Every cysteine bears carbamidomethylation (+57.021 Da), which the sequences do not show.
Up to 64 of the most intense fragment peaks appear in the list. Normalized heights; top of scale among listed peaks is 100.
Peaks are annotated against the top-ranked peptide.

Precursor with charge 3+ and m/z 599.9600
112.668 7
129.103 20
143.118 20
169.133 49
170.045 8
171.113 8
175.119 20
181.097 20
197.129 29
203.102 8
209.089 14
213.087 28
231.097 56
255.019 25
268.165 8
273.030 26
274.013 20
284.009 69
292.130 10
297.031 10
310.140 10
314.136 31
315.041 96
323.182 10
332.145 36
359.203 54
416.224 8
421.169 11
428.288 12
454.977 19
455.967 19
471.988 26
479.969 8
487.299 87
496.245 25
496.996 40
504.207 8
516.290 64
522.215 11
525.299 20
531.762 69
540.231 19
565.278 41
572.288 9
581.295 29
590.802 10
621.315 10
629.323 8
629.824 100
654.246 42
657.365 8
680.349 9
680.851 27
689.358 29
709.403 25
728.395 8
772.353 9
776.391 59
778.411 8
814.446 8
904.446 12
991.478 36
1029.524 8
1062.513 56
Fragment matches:
143.118	int. VA-CO
169.133	int. PV-CO
171.113	int. VA
175.119	y(1)+
181.097	a(2)+
197.129	int. PV
203.102	int. TE-CO
209.089	b(2)+
213.087	int. TE-H2O
231.097	int. TE
268.165	int. PVA
292.130	b(3)-H2O+
310.140	b(3)+
314.136	int. TET-H2O
332.145	int. TET
359.203	y(3)+
421.169	b(4)-H2O+
487.299	y(4)+
496.245	y(9)++
522.215	b(5)-H2O+
531.762	y(10)++
540.231	b(5)+
572.288	y(11)-H2O++
581.295	y(11)++
621.315	y(12)-NH3++
629.824	y(12)++
680.349	y(13)++
689.358	y(6)+
776.391	y(7)+
904.446	y(8)+
991.478	y(9)+
1062.513	y(10)+
Putative peptide: (-17.03)-QPTETPVASQSSDKPSR (99%)
Modified residues: cyclisation to pyroglutamate on the N-terminus
Formula: C74H120N22O30
Monoisotopic mass: 1796.8541 Da
Precursor mass error: +2.3 ppm
Matched intensity: 58%
Cleavages seen: 13 of 16
Taxon: Homo sapiens
Precursor neutral mass: 1796.858 Da

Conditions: Species of origin: Homo sapiens. The digest was prepared with trypsin. Ion dissociation was performed by HCD.